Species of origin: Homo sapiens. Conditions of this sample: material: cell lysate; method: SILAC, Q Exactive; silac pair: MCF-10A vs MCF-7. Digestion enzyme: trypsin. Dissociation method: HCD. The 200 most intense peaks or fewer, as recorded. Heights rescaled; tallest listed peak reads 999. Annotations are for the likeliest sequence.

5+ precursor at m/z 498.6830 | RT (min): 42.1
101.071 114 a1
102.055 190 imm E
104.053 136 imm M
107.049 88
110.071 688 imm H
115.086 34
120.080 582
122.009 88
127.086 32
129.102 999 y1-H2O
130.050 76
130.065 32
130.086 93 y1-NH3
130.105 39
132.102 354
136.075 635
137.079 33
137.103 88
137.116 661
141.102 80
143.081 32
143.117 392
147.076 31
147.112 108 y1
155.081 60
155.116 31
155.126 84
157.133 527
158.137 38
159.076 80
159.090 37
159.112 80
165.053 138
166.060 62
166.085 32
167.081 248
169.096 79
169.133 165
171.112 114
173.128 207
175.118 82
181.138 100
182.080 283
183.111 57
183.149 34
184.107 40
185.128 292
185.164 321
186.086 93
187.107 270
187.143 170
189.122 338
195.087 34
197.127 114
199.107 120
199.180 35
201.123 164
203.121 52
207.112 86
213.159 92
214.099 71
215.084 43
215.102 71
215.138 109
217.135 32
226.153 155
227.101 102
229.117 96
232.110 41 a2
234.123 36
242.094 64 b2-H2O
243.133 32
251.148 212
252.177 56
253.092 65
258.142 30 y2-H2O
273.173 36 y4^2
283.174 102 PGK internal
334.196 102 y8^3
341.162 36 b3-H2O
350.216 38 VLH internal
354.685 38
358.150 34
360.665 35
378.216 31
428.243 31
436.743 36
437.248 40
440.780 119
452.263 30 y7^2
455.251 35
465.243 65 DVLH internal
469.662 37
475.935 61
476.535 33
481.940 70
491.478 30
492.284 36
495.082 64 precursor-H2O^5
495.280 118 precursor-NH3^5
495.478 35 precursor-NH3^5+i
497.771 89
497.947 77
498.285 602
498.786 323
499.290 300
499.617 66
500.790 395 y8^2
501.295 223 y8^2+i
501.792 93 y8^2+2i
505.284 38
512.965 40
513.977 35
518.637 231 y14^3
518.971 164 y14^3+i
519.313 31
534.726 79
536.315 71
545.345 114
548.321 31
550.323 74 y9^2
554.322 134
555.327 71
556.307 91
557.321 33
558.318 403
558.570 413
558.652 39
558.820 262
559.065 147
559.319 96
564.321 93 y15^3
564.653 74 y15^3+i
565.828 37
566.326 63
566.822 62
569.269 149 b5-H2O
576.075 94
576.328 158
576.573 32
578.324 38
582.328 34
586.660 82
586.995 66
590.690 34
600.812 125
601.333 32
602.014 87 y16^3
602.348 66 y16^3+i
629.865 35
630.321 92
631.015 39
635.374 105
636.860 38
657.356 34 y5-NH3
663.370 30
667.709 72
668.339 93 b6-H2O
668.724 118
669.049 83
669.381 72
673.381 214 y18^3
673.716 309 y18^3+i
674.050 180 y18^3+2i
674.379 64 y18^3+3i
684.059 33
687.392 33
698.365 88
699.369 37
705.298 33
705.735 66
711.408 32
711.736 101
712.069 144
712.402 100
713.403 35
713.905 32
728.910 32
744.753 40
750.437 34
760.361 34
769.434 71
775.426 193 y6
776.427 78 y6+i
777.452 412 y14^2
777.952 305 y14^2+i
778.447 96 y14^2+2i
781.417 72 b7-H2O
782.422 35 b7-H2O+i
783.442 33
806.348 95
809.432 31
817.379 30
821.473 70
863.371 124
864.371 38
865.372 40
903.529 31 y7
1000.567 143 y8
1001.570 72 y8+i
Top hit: QMVIDVLHPGKATVPKTEIREK [probable, 90%]
Modifications: none
Chemical formula: C110H189N31O32S
Theoretical neutral mass: 2488.3836 Da
Share of listed intensity explained: 30%
Bonds covered: 10 of 21
Protein match: Small ribosomal subunit protein eS24 (RPS24, P62847)
Taxon: Homo sapiens
Stretches of unproven order: Q1-I4, D5-V6, P9-T13, T17-E18, I19-E21